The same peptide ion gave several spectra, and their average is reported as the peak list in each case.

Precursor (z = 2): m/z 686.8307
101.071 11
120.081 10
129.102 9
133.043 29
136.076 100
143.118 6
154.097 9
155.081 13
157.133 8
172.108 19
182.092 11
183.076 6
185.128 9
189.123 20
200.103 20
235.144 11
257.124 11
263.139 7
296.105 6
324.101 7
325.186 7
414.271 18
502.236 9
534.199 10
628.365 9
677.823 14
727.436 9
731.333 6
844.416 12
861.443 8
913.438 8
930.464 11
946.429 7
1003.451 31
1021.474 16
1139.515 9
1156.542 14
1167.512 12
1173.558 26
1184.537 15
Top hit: QAGLGGEIIC[Carbamidomethyl]YVA with a sodium ion in place of a proton (+21.982 Da); the site is not settled
Estimated confidence: firm, 99%
Other contenders: none in contention
Source protein: Small ribosomal subunit protein uS8 (rpsH, P0A7W7)
Position in protein: 118-130
Organism: Escherichia coli
Annotated peaks: 189.12: y2, 946.43: y8, 1003.45: y9, 1173.56: y11, 200.10: b2, 257.12: b3, 861.44: b9, 1021.47: b10, 1184.54: b11, 182.09: b2-H2O, 183.08: b2-NH3, 731.33: b8-NH3, 844.42: b9-NH3, 1167.51: b11-NH3, 101.07: a1, 172.11: a2, 1156.54: a11, 677.82: parent-H2O++, 235.14: internal YV-CO, 263.14: internal YV, 296.11: internal C[Carbamidomethyl]Y-CO, 324.10: internal C[Carbamidomethyl]Y, 133.04: imm(C(cam)), 136.08: imm(Y)

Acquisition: The sample originates from Escherichia coli. MS/MS fragmentation: HCD.